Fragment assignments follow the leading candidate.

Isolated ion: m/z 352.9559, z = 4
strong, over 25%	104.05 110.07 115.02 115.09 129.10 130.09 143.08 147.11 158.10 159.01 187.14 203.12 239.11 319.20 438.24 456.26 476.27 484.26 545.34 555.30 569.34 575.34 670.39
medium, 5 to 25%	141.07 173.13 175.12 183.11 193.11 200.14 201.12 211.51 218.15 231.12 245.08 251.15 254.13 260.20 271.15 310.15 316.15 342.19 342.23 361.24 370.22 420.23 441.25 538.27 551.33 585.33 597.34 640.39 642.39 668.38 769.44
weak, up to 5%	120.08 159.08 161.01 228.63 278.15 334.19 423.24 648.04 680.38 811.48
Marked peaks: [(147.11, "y1 +K"), (218.15, "y2 +A"), (319.20, "y3 +T"), (456.26, "y4 +H"), (228.63, "y4++"), (569.34, "y5 +I"), (670.39, "y6 +T"), (143.08, "b2 +AA"), (370.22, "b7++"), (129.10, "y1-H2O"), (130.09, "y1-NH3"), (200.14, "y2-H2O"), (201.12, "y2-NH3"), (438.24, "y4-H2O"), (551.33, "y5-H2O"), (239.11, "b3-H2O"), (115.09, "a2"), (310.15, "int(HTA)"), (342.19, "int(ANR)"), (423.24, "int(IHTA)"), (441.25, "int(ANRV)"), (484.26, "int(NRVN)"), (110.07, "immonium H")]
Peptide call: AANRVNITIHTAK
Assignment confidence: near certain, 99%
Modifications: none
Chemical formula: C60H105N21O18
Error: -0.1 ppm
Explained intensity: 49%
Backbone bonds with an ion: 7 of 12
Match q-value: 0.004
Order taken from the database: N3-I7

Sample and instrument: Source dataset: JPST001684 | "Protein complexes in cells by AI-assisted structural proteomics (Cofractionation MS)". The sample comes from Bacillus subtilis subsp. subtilis str. 168. Sample conditions: strain: 168. For digestion, trypsin was used. Data were collected on Q Exactive.